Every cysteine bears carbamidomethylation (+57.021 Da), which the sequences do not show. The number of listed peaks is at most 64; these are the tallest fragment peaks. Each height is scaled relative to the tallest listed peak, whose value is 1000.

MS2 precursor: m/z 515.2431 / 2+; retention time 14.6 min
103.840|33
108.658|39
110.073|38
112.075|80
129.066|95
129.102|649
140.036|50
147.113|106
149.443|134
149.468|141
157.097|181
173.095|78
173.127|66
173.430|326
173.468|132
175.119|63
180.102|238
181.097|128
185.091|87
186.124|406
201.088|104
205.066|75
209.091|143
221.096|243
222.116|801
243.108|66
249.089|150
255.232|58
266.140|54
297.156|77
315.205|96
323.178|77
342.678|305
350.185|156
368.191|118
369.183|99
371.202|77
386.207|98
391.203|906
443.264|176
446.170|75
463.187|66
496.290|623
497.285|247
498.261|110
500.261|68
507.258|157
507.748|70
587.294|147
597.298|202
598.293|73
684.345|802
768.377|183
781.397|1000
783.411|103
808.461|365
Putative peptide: M[+15.9949]TPPSNNPR - 0.99
Mods: oxidation on M1 | Formula: C41H68N14O15S | Precursor error: +0.7 ppm | Explained intensity: 35% | Bond coverage: 6 of 8 | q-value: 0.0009 | Observed mass: 1028.472 Da | Order taken from the database: M1-T2, N7-P8
Annotation:
103.840|33 (?)
108.658|39 (?)
110.073|38 (?)
112.075|80 (?)
129.066|95 (?)
129.102|649 (?)
140.036|50 (?)
147.113|106 (?)
149.443|134 (?)
149.468|141 (?)
157.097|181 (?)
173.095|78 (?)
173.127|66 (?)
173.430|326 (?)
173.468|132 (?)
175.119|63 (y1)
180.102|238 (?)
181.097|128 (?)
185.091|87 (b2-CH4SO)
186.124|406 (?)
201.088|104 (?)
205.066|75 (?)
209.091|143 (?)
221.096|243 (a2)
222.116|801 (?)
243.108|66 (?)
249.089|150 (b2)
255.232|58 (?)
266.140|54 (?)
297.156|77 (?)
315.205|96 (?)
323.178|77 (?)
342.678|305 (y6++)
350.185|156 (?)
368.191|118 (?)
369.183|99 (y3-NH3)
371.202|77 (?)
386.207|98 (y3)
391.203|906 (y7++)
443.264|176 (?)
446.170|75 (?)
463.187|66 (?)
496.290|623 (?)
497.285|247 (?)
498.261|110 (?)
500.261|68 (y4)
507.258|157 (?)
507.748|70 (?)
587.294|147 (y5)
597.298|202 (?)
598.293|73 (?)
684.345|802 (y6)
768.377|183 (?)
781.397|1000 (y7)
783.411|103 (?)
808.461|365 (?)

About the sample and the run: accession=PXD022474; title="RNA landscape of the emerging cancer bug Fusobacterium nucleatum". Biological source: Fusobacterium nucleatum subsp. nucleatum ATCC 23726. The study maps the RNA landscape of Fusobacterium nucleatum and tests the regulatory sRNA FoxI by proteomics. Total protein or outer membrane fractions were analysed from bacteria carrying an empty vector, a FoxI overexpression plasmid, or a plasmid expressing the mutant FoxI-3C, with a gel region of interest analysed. The sample: strain: ATCC 23726. Proteolytic enzyme: trypsin. Spectra were acquired by HCD fragmentation; the instrument was Orbitrap Fusion.